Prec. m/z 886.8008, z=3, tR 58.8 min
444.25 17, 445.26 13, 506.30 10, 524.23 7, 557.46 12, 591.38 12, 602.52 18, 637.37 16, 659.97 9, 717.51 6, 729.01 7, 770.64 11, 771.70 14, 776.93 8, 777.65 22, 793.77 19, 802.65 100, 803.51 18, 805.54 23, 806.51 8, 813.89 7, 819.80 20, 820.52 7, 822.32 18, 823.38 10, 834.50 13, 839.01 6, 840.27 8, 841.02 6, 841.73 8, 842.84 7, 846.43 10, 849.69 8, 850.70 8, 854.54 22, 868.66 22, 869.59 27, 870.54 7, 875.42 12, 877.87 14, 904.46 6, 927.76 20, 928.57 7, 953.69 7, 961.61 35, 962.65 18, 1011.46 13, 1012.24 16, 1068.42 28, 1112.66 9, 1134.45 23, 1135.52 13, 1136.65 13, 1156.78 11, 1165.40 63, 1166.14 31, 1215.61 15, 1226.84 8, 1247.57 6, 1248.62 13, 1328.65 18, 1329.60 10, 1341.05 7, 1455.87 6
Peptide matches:
#1 [+57.0215]-SNKHIYAQIIDDNKGVTLAQASSK	fair
Annotated peaks:
444.25 17 (none), 445.26 13 (none), 506.30 10 (b4-H2O), 524.23 7 (b4), 557.46 12 (none), 591.38 12 (y6), 602.52 18 (y12(2+)), 637.37 16 (b5), 659.97 9 (y13(2+)), 717.51 6 (y14(2+)), 729.01 7 (none), 770.64 11 (none), 771.70 14 (none), 776.93 8 (none), 777.65 22 (none), 793.77 19 (none), 802.65 100 (none), 803.51 18 (none), 805.54 23 (y8), 806.51 8 (y8 13C), 813.89 7 (none), 819.80 20 (none), 820.52 7 (none), 822.32 18 (none), 823.38 10 (none), 834.50 13 (none), 839.01 6 (y23(3+)), 840.27 8 (none), 841.02 6 (none), 841.73 8 (none), 842.84 7 (none), 846.43 10 (none), 849.69 8 (b14(2+)), 850.70 8 (none), 854.54 22 (b7-NH3), 868.66 22 (none), 869.59 27 (none), 870.54 7 (none), 875.42 12 (none), 877.87 14 (b15(2+)), 904.46 6 (y9), 927.76 20 (b16(2+)), 928.57 7 (none), 953.69 7 (none), 961.61 35 (y10), 962.65 18 (y10 13C), 1011.46 13 (y19(2+)), 1012.24 16 (none), 1068.42 28 (y20(2+)), 1112.66 9 (b9), 1134.45 23 (b20(2+)), 1135.52 13 (none), 1136.65 13 (y21(2+)), 1156.78 11 (none), 1165.40 63 (none), 1166.14 31 (none), 1215.61 15 (none), 1226.84 8 (none), 1247.57 6 (none), 1248.62 13 (none), 1328.65 18 (none), 1329.60 10 (none), 1341.05 7 (none), 1455.87 6 (b12)

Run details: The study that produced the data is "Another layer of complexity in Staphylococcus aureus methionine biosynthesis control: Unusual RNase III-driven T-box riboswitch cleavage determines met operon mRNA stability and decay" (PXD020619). Sample origin: Staphylococcus aureus subsp. aureus str. Newman. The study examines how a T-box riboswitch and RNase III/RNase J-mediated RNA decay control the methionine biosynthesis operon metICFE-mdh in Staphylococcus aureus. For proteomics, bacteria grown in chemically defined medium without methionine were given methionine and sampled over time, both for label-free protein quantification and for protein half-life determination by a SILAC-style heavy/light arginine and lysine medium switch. Sample conditions: strain: Newman; material: cells; medium: chemically defined medium without methionine; treatment: methionine addition after methionine deprivation; dose: 10 mM methionine; time: 60 min after methionine addition; method: Orbitrap Elite, label-free. Peptides were generated by digestion with trypsin. Fragmentation by CID. Fragment masses are of low resolution, good to about 0.5 m/z.